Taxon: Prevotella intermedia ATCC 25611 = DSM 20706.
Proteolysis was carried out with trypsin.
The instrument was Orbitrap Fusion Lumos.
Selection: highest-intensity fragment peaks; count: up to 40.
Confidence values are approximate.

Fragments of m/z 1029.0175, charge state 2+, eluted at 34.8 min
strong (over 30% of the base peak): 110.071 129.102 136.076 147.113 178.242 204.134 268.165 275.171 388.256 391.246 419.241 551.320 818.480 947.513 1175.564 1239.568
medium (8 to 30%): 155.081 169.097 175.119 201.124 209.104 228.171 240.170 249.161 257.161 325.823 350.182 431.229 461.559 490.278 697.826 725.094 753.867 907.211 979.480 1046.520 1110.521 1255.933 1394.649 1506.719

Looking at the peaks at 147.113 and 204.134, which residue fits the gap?
The peaks are 57.021 apart, matching glycine (G) with residue mass 57.021.

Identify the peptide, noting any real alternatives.
- APLHAGM[+15.9949]TVTDEPGIYLAGK | near certain

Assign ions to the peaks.
110.071 -> imm H | 129.102 -> y1-H2O | 136.076 -> imm Y | 147.113 -> y1 | 155.081 -> PG internal | 169.097 -> b2 | 201.124 -> TV internal | 204.134 -> y2 | 209.104 -> HA internal | 257.161 -> y3-H2O | 268.165 -> PGI internal | 275.171 -> y3 | 388.256 -> y4 | 391.246 -> a4 | 419.241 -> b4 | 431.229 -> PGIY internal | 490.278 -> b5 | 551.320 -> y5 | 753.867 -> b15^2 | 818.480 -> y8 | 947.513 -> y9 | 1046.520 -> b11-CH4SO | 1110.521 -> b11 | 1175.564 -> b12-CH4SO | 1239.568 -> b12 | 1506.719 -> b15

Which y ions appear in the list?
y1, y2, y3, y4, y5, y8 and y9.

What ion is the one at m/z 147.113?
You are looking at y1 at m/z 147.113, which corresponds to the last residue (K), charge 1+.

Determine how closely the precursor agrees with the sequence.
Taking 1029.0222 as the calculated m/z, the error equals -4.6 ppm.

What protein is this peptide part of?
Peptidase M24 (CTM50_10140, A0A2D3NER1), residues 495 to 514 (shared; other genes: 13).